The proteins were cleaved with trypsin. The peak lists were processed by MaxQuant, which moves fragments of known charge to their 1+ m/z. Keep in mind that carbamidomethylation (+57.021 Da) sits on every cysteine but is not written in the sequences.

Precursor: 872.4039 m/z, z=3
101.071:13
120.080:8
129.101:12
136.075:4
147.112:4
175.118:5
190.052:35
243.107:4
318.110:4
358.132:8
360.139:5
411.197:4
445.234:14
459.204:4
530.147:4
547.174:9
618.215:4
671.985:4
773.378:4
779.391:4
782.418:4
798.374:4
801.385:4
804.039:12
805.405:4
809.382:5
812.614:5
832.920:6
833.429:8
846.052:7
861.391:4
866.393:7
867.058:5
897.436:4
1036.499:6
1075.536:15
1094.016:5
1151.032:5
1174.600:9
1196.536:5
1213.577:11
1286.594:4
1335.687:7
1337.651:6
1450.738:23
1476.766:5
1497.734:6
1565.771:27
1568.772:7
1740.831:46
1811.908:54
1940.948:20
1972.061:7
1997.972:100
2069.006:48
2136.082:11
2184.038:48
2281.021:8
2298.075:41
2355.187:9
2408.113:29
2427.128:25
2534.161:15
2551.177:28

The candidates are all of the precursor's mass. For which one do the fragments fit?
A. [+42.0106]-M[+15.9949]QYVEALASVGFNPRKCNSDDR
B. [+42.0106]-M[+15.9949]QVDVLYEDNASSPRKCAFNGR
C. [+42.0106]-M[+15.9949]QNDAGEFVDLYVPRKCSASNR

Candidate C.

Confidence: confident, 99%
Peak identities: imm Q (101.071) | imm F (120.080) | imm Y (136.075) | y1 (175.118) | b1 (190.052) | int(QN) (243.107) | b2 (318.110) | int(QND) (358.132) | int(RKC) (445.234) | b4-NH3 (530.147) | b4 (547.174) | b5 (618.215) | y21+++ (809.382) | y14++ (832.920) | y14++ isotope (833.429) | prec-H2O+++ (866.393) | y9 (1075.536) | y10 (1174.600) | y21++ (1213.577) | y12 (1450.738) | y13 (1565.771) | y15 (1811.908) | y16 (1940.948) | y17 (1997.972) | y18 (2069.006) | y19 (2184.038) | y20 (2298.075) | y21-H2O (2408.113)